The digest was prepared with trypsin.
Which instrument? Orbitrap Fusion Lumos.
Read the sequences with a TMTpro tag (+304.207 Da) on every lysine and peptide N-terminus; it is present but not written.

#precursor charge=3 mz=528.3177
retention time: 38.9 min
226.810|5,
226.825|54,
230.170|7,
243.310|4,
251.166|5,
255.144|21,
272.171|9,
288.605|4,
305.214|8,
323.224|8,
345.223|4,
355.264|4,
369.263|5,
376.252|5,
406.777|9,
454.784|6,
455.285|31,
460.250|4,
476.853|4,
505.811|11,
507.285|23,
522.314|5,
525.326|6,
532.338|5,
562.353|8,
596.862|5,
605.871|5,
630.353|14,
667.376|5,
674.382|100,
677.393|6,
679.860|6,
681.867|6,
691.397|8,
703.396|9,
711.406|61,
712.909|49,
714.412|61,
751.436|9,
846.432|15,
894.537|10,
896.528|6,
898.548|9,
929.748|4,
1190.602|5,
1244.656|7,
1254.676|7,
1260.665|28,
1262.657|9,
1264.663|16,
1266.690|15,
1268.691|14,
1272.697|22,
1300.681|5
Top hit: KGN[+0.9840]TISTPR
Estimated probability: 0.99
Next best: -
Molecular formula: C56[13C]14H121N15[15N]4O21
Calculated mass: 1581.9336 Da
Bond coverage: 6 of 8
Annotation: y6 = 674.382, b3++ = 455.285, y2-NH3 = 255.144, y8 = 846.432, b4++ = 505.811, y2 = 272.171, b5++ = 562.353, intact tag = 305.214, b6-H2O++ = 596.862, b6++ = 605.871, parent-H2O+++ = 522.314, b1++ = 369.263, y4 = 460.250